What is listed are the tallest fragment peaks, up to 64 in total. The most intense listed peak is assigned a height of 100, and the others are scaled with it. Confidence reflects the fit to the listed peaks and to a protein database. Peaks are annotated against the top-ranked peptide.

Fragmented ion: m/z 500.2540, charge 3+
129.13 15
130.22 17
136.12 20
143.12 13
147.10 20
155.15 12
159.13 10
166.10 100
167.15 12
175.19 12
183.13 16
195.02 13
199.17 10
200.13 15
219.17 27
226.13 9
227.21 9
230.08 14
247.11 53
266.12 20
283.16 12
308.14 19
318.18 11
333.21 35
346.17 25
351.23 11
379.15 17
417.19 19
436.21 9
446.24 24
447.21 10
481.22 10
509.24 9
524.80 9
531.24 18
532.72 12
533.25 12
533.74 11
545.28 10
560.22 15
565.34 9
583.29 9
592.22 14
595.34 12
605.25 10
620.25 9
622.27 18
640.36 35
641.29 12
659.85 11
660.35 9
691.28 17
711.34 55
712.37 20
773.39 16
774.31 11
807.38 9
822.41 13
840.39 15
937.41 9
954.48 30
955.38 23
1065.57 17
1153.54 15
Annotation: 147.10: y1; 333.21: y2; 446.24: y3; 583.29: y4; 640.36: y5; 711.34: y6; 840.39: y7; 954.48: y8; 1153.54: y10; 247.11: b2; 346.17: b3; 417.19: b4; 545.28: b5; 129.13: y1-H2O; 565.34: y4-H2O; 937.41: y8-NH3; 219.17: a2; 318.18: a3; 159.13: imm(W); 447.21: y3 isotope; 641.29: y5 isotope; 712.37: y6 isotope; 955.38: y8 isotope
Candidate: VM[Oxidation]VAQNEAGHLWK (0.99)
PTMs: oxidation on M2
Formula: C66H103N19O19S
Precursor error: +0.2 ppm
Matched intensity: 44%
Cleavages seen: 11 of 12
From protein: YbjN domain-containing protein (Tery_3832, Q10XZ9)
Residues: 50-62
Taxon: Trichodesmium erythraeum
Precursor neutral mass: 1497.740 Da
Order taken from the database: V1-M2

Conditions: Source organism: Trichodesmium erythraeum IMS101. Experimental condition: strain: IMS101. The proteins were cleaved with trypsin. The instrument used was Orbitrap Fusion. Expect fragment mass errors of up to 0.5 m/z.